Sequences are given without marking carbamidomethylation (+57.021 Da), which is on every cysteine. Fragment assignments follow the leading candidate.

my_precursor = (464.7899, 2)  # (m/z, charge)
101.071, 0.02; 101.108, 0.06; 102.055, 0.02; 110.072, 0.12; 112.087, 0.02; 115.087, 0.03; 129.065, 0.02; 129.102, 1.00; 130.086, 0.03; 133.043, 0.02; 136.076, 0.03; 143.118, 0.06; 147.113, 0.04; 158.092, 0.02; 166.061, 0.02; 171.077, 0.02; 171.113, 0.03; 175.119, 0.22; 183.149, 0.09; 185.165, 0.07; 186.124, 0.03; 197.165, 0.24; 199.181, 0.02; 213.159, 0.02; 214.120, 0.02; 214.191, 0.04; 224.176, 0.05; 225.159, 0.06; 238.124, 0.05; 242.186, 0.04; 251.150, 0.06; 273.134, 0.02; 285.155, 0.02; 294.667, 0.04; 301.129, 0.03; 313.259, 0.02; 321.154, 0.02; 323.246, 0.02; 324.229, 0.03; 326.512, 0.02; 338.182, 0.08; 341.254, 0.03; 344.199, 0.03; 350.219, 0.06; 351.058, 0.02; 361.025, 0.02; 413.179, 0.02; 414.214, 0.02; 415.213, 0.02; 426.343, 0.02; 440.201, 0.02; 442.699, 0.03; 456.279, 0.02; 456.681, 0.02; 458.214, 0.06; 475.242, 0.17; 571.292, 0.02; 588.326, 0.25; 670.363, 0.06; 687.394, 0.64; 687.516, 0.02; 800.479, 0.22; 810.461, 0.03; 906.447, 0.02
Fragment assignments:
m/z 175.119: y_1
m/z 338.182: y_2
m/z 475.242: y_3
m/z 588.326: y_4
m/z 294.667: y_4^2
m/z 687.394: y_5
m/z 344.199: y_5^2
m/z 800.479: y_6
m/z 242.186: b_2
m/z 341.254: b_3
m/z 158.092: y_1-NH3
m/z 321.154: y_2-NH3
m/z 458.214: y_3-NH3
m/z 670.363: y_5-NH3
m/z 224.176: b_2-H2O
m/z 225.159: b_2-NH3
m/z 323.246: b_3-H2O
m/z 324.229: b_3-NH3
m/z 101.108: a_1
m/z 214.191: a_2
m/z 313.259: a_3
m/z 456.279: p-NH3^2
m/z 185.165: IV-CO internal
m/z 213.159: IV internal
m/z 251.150: IH internal
m/z 273.134: HY-CO internal
m/z 301.129: HY internal
m/z 350.219: VIH internal
m/z 414.214: IHY internal
m/z 110.072: imm(H)
m/z 112.087: imm(R-NH3)
m/z 136.076: imm(Y)
Peptide: KIVIHYR
Est. probability: 99%
Modifications: none
Chemical formula: C44H73N13O9
Monoisotopic mass: 927.5654 Da
Error: -0.2 ppm
Protein match: Inter-alpha-trypsin inhibitor heavy chain H3 isoform X1 (LOC106565161, A0A1S3L906)
Position in protein: 753-759
Protein's organism: Salmo salar
Observed mass: 927.565 Da

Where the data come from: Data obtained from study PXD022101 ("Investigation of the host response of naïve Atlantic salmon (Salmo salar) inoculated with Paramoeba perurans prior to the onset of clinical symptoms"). This one is from Salmo salar. Conditions of this sample: material: blood serum. Cleavage enzyme: trypsin. Data were collected with HCD fragmentation on Q Exactive.